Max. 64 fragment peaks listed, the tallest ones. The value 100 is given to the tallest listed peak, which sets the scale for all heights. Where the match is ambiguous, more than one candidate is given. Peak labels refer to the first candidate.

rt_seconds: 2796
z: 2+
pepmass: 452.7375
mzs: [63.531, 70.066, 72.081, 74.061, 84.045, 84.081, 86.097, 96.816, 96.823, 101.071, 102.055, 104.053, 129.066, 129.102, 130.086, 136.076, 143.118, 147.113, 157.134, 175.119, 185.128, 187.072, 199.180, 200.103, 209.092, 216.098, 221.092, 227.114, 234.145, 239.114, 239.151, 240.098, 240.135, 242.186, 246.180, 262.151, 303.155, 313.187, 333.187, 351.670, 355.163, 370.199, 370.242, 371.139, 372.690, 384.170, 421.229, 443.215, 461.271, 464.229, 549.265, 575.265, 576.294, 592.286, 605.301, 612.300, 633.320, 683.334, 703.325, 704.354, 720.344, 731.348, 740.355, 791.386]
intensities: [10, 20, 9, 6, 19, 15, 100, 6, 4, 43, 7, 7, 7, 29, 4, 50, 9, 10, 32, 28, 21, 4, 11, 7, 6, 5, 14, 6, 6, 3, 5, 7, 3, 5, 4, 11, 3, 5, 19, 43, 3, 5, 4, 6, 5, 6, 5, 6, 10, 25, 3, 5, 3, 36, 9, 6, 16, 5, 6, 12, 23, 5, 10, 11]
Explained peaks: imm Q-NH3 = 84.045, imm L/I = 86.097, imm Q = 101.071, imm M = 104.053, a2 = 157.134, y1 = 175.119, b2 = 185.128, internal-AQ = 200.103, y2 = 262.151, b3 = 313.187, y3 = 333.187, y6-H2O++ = 351.670, y4 = 464.229, y5-NH3 = 575.265, y5 = 592.286, y6 = 720.344, y7 = 791.386
Interpretation: LAQQMASR
Conf.: 99%
Modified residues: none | Theoretical neutral mass: 903.4596 Da | Error: +0.9 ppm | Intensity explained: 53% | Measured neutral mass: 903.460 Da

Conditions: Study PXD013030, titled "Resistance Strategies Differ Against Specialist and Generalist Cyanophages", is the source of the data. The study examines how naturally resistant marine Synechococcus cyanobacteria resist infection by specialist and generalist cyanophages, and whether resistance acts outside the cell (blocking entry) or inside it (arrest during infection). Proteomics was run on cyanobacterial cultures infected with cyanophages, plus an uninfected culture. The sample: organism: Synechococcus; treatment: uninfected. The protein sample was treated with trypsin for digestion. Tandem mass spectra were obtained on Q Exactive by means of HCD fragmentation.